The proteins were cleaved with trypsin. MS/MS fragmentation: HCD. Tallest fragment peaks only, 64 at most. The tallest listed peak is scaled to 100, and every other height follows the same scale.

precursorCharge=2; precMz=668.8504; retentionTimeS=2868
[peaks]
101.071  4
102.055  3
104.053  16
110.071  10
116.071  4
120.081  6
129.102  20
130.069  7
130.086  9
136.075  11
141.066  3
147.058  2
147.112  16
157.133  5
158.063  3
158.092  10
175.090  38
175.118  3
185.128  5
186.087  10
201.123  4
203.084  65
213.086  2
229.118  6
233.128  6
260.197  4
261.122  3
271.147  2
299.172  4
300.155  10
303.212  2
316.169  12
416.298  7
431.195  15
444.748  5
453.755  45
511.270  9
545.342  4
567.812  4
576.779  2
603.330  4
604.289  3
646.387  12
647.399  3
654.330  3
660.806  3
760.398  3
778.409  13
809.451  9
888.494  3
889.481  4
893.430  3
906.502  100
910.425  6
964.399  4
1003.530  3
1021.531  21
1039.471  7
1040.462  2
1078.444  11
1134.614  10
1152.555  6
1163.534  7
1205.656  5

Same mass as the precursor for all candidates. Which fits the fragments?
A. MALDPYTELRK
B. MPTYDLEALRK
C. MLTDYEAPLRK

Answer: A
A count of matched b and y ions gives 17 for A, 5 for B and 5 for C.

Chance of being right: 0.99
Peaks accounted for: y1 at 147.11 | y2 at 303.21 | y3 at 416.30 | y4 at 545.34 | y5 at 646.39 | y6 at 809.45 | y7 at 906.50 | y7^2 at 453.76 | y8 at 1021.53 | y8^2 at 511.27 | y9 at 1134.61 | y9^2 at 567.81 | y10 at 1205.66 | y10^2 at 603.33 | b2 at 203.08 | b3 at 316.17 | b4 at 431.20 | y1-H2O at 129.10 | y1-NH3 at 130.09 | y7-H2O at 888.49 | y7-NH3 at 889.48 | y7-H2O^2 at 444.75 | a2 at 175.09 | internal AL-CO at 157.13 | internal AL at 185.13 | internal LD-CO at 201.12 | internal DP at 213.09 | internal LD at 229.12 | internal PY-CO at 233.13 | internal PY at 261.12 | internal ALD at 300.16 | internal PYTELR at 760.40 | Imm-E at 102.06 | Imm-M at 104.05 | Imm-Y at 136.08